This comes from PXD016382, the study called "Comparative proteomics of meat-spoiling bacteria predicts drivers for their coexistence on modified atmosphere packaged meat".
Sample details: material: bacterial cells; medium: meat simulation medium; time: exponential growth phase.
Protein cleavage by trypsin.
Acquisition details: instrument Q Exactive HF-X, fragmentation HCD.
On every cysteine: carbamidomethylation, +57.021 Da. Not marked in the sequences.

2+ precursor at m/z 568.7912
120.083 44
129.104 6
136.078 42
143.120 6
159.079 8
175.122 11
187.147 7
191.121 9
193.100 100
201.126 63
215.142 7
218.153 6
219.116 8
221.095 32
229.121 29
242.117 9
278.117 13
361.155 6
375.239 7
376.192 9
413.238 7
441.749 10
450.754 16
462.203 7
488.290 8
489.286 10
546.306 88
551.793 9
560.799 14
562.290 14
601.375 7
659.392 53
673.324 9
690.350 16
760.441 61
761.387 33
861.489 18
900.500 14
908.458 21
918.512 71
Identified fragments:
218.153	y2 +AK
562.290	y5 +TNE
690.350	y6 +Q
761.387	y7 +A
908.458	y8 +F
229.121	b2 +DL
376.192	b3 +F
129.104	y1-H2O
673.324	y6-NH3
201.126	a2
120.083	immonium F
Peptide: DLFAQTNEAK
P(correct): 0.99
Molecular formula: C49H77N13O18
Precursor mass error: +14.9 ppm
Intensity explained: 28%
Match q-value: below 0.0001
Observed mass: 1135.568 Da
Order not shown by the fragments: D1-L2, T6-E8, A9-K10